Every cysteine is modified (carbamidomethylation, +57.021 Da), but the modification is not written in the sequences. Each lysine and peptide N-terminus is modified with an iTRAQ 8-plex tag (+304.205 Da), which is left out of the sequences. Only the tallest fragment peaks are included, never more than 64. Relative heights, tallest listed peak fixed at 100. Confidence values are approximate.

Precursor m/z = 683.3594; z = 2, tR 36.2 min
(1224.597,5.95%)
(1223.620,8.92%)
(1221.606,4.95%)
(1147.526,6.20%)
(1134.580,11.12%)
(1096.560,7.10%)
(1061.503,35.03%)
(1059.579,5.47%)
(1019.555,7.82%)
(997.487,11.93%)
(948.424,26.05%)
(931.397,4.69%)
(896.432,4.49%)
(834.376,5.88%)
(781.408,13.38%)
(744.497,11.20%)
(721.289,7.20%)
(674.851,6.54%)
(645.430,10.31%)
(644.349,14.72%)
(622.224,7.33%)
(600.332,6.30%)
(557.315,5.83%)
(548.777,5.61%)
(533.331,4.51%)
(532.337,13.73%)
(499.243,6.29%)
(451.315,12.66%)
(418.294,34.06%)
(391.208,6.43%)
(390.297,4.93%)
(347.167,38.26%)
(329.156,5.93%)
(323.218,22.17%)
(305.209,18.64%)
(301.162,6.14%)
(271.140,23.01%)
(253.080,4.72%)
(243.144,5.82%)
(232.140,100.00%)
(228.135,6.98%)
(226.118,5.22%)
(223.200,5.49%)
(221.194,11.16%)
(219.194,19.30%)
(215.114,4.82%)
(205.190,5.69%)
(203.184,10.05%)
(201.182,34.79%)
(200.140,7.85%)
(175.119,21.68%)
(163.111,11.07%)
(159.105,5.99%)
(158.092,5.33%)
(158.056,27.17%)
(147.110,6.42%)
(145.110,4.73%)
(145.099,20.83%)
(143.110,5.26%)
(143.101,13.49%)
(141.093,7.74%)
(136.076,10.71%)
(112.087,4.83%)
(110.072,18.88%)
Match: INLVCDN(+0.98)GR
Chance of being right: 0.99
PTMs: deamidation on N7
Theoretical neutral mass: 1364.7025 Da
Bond coverage: 7 of 8
Protein's organism: Penaeus vannamei
Order not fixed by the main ion series: C5-D6
Fragment annotation: 112.087 (R-NH3 immonium), 158.092 (y1-NH3), 175.119 (y1), 215.114 (y2-NH3), 232.140 (y2), 329.156 (y3-H2O), 347.167 (y3), 390.297 (a1), 418.294 (b1), 532.337 (b2), 622.224 (y5), 645.430 (b3), 674.851 (precursor-NH3 2+), 721.289 (y6), 744.497 (b4), 834.376 (y7), 931.397 (y8-NH3), 948.424 (y8), 1019.555 (b6), 1134.580 (b7)

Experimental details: Organism(s): Penaeus vannamei. Experimental condition: material: hepatopancreas; treatment: white spot syndrome virus infection; time: 12 h post infection. The proteins were cleaved with trypsin. Measurements were performed with Q Exactive HF as the instrument.